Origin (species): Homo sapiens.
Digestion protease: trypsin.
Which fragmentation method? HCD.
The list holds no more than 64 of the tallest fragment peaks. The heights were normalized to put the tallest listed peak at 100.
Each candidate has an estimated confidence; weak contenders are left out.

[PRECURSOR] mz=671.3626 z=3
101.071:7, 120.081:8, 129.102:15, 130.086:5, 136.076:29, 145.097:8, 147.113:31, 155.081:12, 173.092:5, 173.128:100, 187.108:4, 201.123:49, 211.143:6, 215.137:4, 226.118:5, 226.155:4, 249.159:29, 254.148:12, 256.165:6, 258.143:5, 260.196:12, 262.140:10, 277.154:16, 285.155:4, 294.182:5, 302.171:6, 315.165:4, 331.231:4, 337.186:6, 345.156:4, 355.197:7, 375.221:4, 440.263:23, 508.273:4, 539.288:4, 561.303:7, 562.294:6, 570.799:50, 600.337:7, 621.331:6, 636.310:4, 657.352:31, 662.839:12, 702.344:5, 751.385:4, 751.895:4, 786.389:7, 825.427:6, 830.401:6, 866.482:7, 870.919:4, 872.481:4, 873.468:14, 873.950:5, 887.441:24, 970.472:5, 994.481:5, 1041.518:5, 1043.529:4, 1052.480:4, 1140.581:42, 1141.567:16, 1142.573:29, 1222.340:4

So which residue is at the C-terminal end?
Lysine (K).

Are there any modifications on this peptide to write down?
Yes: deamidation on Q13.

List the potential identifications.
YILGNPLTPGVTQ[Deamidated]GPQIDK
Conf.: 0.99

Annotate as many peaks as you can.
y11^2 at 570.799; y11 at 1140.581; y1 at 147.113; y6 at 657.352; imm. Y at 136.076; a2 at 249.159; y8 at 887.441; b2 at 277.154; y1-H2O at 129.102; internal PGV at 254.148; y2 at 262.140; imm. Q at 101.071; internal TPGV at 355.197; b5 at 561.303; y5 at 600.337; y7 at 786.389; y12^2 at 621.331; y11-NH3^2 at 562.294; y1-NH3 at 130.086; internal GVT at 258.143; y3 at 375.221; internal LGN at 285.155; y10 at 1043.529; b8 at 872.481

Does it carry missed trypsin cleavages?
No missed sites.